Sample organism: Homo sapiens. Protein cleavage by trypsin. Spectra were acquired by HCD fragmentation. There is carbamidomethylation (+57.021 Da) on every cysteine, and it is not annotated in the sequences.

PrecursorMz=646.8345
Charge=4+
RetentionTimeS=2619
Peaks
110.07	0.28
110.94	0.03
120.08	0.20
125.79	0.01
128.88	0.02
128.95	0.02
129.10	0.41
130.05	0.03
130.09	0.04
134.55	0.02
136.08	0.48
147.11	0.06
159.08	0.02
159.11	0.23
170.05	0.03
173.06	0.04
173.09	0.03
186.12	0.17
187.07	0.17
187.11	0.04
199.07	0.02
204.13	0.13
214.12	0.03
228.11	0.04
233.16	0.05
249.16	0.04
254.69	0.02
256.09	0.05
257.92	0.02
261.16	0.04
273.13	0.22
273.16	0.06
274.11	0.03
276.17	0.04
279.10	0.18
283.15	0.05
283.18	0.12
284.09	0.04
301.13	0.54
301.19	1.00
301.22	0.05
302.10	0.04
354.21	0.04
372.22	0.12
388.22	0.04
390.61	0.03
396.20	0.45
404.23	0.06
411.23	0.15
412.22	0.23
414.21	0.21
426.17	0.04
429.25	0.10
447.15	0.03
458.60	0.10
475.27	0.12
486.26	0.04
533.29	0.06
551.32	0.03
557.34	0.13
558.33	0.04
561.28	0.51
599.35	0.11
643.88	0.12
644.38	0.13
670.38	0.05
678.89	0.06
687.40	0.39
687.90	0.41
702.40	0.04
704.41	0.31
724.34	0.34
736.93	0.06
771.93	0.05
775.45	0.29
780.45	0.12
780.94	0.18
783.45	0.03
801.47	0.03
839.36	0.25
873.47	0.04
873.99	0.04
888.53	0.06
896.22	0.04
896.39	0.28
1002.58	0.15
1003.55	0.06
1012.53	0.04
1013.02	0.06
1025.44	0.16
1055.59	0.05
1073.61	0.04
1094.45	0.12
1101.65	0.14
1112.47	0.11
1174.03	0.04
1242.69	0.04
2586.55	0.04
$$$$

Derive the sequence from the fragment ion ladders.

Converting the precursor at m/z 646.8345 (4+) to neutral mass gives 2583.309 Da.

y-ion series, C-terminus onward, starting at 19.018 (water plus a proton):
y1 147.11: +128.09 = K
y2 204.13: +57.02 = G
y3 301.19: +97.06 = P
y4 429.25: +128.06 = Q
y5 557.34: +128.09 = K
y6 704.41: +147.07 = F
y7 775.45: +71.04 = A
y8 888.53: +113.08 = L/I
y9 1002.58: +114.05 = N
y10 1101.65: +99.07 = V
Taking the last y ion from MH+ leaves 1482.67 = a gap of unknown composition

b series from the N-terminal end, starting value H+ (1.007):
b2 301.13: +300.12 = a mass that would fit H + Y, or N + W
b3 414.21: +113.08 = L/I
b4 561.28: +147.07 = F
b5 724.34: +163.06 = Y
b6 839.36: +115.02 = D
b7 896.39: +57.03 = G
b8 1025.44: +129.05 = E
b9 1112.47: +87.03 = S

From b 1112.47, y 1101.65 and the neutral mass: 371.20 = a gap of unknown composition

What the steps support is [gap 300.12]LFYDGES[gap 371.20]VNLAFKQPGK; they leave the rest open. L is written for L/I.

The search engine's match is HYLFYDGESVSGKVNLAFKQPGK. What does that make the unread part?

The gap of 300.12 is HY, calculated 300.122.
The gap of 371.20 is VSGK, calculated 371.217.
Whole peptide: calculated 2583.312 Da, measured 2583.309.

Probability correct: 99%
Assignments: 147.11 (y1 +K), 204.13 (y2 +G), 301.19 (y3 +P), 429.25 (y4 +Q), 557.34 (y5 +K), 704.41 (y6 +F), 775.45 (y7 +A), 388.22 (y7++), 888.53 (y8 +L), 1002.58 (y9 +N), 1101.65 (y10 +V), 551.32 (y10++), 643.88 (y12++ +GK), 687.40 (y13++ +S), 458.60 (y13+++), 736.93 (y14++ +V), 780.45 (y15++ +S), 873.47 (y17++ +GE), 1012.53 (y19++ +YD), 301.13 (b2 +HY), 414.21 (b3 +L), 561.28 (b4 +F), 724.34 (b5 +Y), 839.36 (b6 +D), 896.39 (b7 +G), 1025.44 (b8 +E), 1112.47 (b9 +S), 129.10 (y1-H2O), 130.09 (y1-NH3), 186.12 (y2-H2O), 187.11 (y2-NH3), 283.18 (y3-H2O), 411.23 (y4-H2O), 412.22 (y4-NH3), 678.89 (y13-NH3++), 771.93 (y15-NH3++), 396.20 (b3-H2O), 1094.45 (b9-H2O), 273.13 (a2), 533.29 (a4), 159.08 (internal-GE-CO), 173.06 (internal-DG), 187.07 (internal-GE), 214.12 (internal-VN), 233.16 (internal-LF-CO), 261.16 (internal-LF), 276.17 (internal-FK), 279.10 (internal-YD), 284.09 (internal-DGE-H2O), 302.10 (internal-DGE), 354.21 (internal-KQP), 372.22 (internal-VSGK), 404.23 (internal-FKQ), 426.17 (internal-FYD), 475.27 (internal-AFKQ), 110.07 (immonium H), 120.08 (immonium F), 136.08 (immonium Y), 644.38 (y12++ M+1), 687.90 (y13++ M+1), 1013.02 (y19++ M+1)